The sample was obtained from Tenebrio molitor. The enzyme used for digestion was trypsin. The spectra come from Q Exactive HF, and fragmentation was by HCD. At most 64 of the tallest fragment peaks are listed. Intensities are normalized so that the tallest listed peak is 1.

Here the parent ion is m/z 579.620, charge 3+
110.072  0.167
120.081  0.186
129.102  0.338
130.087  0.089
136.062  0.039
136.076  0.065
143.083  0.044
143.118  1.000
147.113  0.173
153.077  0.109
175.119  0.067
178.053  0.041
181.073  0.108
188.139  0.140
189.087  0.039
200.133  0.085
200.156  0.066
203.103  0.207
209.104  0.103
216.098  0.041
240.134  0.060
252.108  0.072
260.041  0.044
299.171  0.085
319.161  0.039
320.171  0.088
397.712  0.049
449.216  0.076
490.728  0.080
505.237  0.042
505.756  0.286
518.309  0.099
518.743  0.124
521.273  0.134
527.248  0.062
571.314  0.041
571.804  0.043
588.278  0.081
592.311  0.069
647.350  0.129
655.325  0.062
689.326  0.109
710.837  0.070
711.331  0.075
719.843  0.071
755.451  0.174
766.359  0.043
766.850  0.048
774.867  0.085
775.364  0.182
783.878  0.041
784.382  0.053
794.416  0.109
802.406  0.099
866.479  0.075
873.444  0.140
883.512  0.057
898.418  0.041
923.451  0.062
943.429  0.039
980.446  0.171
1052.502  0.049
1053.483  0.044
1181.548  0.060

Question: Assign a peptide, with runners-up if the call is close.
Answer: (+57.02)-IQEKEEEFENTRK
Confidence: 85%

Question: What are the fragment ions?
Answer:
120.081: imm(F)
129.102: y1-H2O
130.087: y1-NH3
143.118: a1
147.113: y1
216.098: internal-NT
299.171: b2
397.712: y6++
518.309: y4
647.350: y5
655.325: y10++
710.837: y11-H2O++
711.331: y11-NH3++
719.843: y11++
774.867: y12-H2O++
775.364: y12-NH3++
783.878: y12++
784.382: y12++ isotope
794.416: y6
923.451: y7
943.429: b7
1052.502: y8
1181.548: y9

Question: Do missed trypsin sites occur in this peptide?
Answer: 2, namely after K4 and R12.